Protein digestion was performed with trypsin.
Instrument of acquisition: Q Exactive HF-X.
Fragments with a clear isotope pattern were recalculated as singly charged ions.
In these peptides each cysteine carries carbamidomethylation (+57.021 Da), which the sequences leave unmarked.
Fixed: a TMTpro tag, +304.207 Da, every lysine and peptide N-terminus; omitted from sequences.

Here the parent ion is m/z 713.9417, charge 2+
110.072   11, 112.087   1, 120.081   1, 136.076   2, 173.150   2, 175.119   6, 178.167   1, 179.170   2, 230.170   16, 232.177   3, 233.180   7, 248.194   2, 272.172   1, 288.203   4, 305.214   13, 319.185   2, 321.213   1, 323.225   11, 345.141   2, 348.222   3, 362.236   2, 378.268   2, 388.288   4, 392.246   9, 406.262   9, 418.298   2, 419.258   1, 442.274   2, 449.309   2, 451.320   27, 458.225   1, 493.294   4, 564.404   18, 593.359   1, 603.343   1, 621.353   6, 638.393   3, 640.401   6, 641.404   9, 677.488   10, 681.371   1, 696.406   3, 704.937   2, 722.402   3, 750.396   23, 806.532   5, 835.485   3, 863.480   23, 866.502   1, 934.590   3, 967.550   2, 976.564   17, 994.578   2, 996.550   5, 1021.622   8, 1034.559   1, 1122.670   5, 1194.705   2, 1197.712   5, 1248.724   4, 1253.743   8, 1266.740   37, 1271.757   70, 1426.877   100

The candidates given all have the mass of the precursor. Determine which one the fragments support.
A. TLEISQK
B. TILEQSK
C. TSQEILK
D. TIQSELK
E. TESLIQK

Candidate C, TSQEILK.

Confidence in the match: confident
Ion assignments: 305.214 = cleaved tag; 345.141 = internal SQE; 378.268 = a1; 406.262 = b1; 451.320 = y1; 458.225 = internal SQEI; 493.294 = b2; 564.404 = y2; 593.359 = a3; 603.343 = b3-H2O; 621.353 = b3; 677.488 = y3; 704.937 = prec-H2O(2+); 722.402 = a4; 750.396 = b4; 806.532 = y4; 835.485 = a5; 863.480 = b5; 934.590 = y5; 976.564 = b6; 1021.622 = y6; 1426.877 = prec